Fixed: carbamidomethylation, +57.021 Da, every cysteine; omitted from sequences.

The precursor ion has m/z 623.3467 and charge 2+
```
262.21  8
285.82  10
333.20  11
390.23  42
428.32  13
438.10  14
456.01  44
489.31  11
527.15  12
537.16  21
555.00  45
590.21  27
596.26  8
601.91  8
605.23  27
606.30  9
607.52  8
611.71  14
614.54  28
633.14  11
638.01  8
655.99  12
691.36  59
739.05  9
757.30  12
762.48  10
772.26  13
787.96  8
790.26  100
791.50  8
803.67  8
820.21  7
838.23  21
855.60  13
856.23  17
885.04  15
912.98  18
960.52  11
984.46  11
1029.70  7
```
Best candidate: VGEGIVTTVGSAR, 99%
Mods: none | Calculated mass: 1244.6725 Da | Mass error: +5.1 ppm | Matched intensity: 67% | Bonds covered: 7 of 12 | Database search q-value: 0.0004 | Protein match: Flotillin-like protein FloA (floA, A0A2T5IAC3) | Location: 176-188 | Species: Trichococcus patagoniensis | Residues whose order the peaks leave open: V1-E3, G4-I5, S11-R13
Ion assignments: y3 333.20; y4 390.23; y5 489.31; y6 590.21; y7 691.36; y8 790.26; y10 960.52; b3 285.82; b5 456.01; b6 555.00; b8 757.30; b9 856.23; y8-H2O 772.26; b5-H2O 438.10; b6-H2O 537.16; b7-H2O 638.01; b9-H2O 838.23; precursor-H2O++ 614.54

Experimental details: Sample origin: Trichococcus patagoniensis. The digestion used trypsin. Peptides were fragmented with CID and the spectra were recorded on LTQ Orbitrap. Fragments were measured at unit resolution, so match them within 0.5 m/z.